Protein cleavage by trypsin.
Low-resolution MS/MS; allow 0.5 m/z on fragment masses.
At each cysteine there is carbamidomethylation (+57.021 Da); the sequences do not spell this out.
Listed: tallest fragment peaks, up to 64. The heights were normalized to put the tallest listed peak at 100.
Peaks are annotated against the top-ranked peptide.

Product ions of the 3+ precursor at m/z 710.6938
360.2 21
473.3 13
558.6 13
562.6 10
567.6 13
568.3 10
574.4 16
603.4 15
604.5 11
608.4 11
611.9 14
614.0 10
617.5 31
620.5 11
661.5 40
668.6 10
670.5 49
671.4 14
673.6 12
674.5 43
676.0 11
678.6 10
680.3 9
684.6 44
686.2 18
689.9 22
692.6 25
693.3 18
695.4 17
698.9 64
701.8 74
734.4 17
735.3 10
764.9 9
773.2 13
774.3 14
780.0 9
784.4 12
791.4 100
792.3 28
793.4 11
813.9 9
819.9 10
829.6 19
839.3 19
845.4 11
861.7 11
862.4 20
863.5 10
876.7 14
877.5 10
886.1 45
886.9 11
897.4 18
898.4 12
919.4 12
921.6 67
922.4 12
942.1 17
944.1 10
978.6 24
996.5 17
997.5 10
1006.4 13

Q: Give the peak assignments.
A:
y3 +ANR	360.2
y4 +L	473.3
y5 +T	574.4
y6 +C	734.4
y7 +G	791.4
y8 +A	862.4
y10 +GS	1006.4
y13(2+) +VGA	617.5
b6	784.4
b7 +I	897.4
b8 +V	996.5
b13(2+)	670.5
b14(2+) +G	698.9
b16(2+) +CT	829.6
b17(2+) +L	886.1
b18(2+) +A	921.6
y7-NH3	774.3
y8-NH3	845.4
b13-H2O(2+)	661.5
b19(2+) or b8-H2O	978.6
y6+i	735.3
y7+i	792.3
y8+i	863.5
b7+i	898.4
b8+i	997.5

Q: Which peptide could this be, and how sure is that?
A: TKYDYIIVGAGSAGCTLANR, probability 99%

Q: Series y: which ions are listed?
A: y3, y4, y5, y6, y7, y8, y10 and y13.

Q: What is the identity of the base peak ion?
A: m/z 791.4 is assigned as y7, that is, the last 7 residues (GCTLANR), charge 1+.